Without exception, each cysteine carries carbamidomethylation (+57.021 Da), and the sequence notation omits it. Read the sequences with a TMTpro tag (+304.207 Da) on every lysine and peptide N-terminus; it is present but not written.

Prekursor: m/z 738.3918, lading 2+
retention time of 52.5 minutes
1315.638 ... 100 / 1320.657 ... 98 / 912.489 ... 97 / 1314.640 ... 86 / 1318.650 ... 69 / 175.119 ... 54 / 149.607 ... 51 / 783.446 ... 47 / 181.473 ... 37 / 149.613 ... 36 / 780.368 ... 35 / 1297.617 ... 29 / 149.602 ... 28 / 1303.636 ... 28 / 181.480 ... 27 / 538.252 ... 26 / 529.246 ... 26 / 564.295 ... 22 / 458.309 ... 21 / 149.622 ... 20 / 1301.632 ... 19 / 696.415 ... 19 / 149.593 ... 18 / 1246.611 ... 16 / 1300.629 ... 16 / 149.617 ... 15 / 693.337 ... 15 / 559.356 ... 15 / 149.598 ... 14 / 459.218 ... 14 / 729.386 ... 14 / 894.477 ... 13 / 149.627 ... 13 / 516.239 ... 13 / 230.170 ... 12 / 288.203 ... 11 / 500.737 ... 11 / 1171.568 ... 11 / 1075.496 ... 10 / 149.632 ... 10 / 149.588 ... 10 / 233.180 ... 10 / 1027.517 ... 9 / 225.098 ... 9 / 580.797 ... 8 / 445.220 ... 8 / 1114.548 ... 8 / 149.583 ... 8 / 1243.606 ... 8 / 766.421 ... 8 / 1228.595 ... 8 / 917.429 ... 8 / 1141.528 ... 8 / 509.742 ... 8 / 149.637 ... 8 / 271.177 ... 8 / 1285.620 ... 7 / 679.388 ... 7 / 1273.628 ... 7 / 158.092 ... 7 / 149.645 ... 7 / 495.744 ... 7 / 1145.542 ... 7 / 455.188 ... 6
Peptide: GSDESHTGILR (confidence 99%)
Modified residues: only the fixed ones
Elemental formula: C55[13C]7H103N17[15N]2O22
Theoretical neutral mass: 1474.7701 Da
Precursor error: -0.7 ppm
Bonds covered: 10 of 10
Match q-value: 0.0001
Order not shown by the fragments: none
Fragment matches:
mz,ion
175.119,y1
288.203,y2
458.309,y4
559.356,y5
696.415,y6
783.446,y7
912.489,y8
1027.517,y9
1114.548,y10
564.295,b3
693.337,b4
780.368,b5
917.429,b6
459.218,b6++
509.742,b7++
1075.496,b8
538.252,b8++
158.092,y1-NH3
271.177,y2-NH3
679.388,y6-NH3
766.421,y7-NH3
894.477,y8-H2O
500.737,b7-H2O++
529.246,b8-H2O++
729.386,prec-H2O++
455.188,internal ESHT

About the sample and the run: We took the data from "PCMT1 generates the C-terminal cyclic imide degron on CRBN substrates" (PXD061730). Organisms in this study: Homo sapiens and Mus musculus. Sample conditions: run type: fraction series; material: hippocampus; tmt channels: wild type and Crbn knockout mice (4 each); fraction: 14. The protease used was trypsin. The measurements used Orbitrap Eclipse as the mass spectrometer and HCD for fragmentation.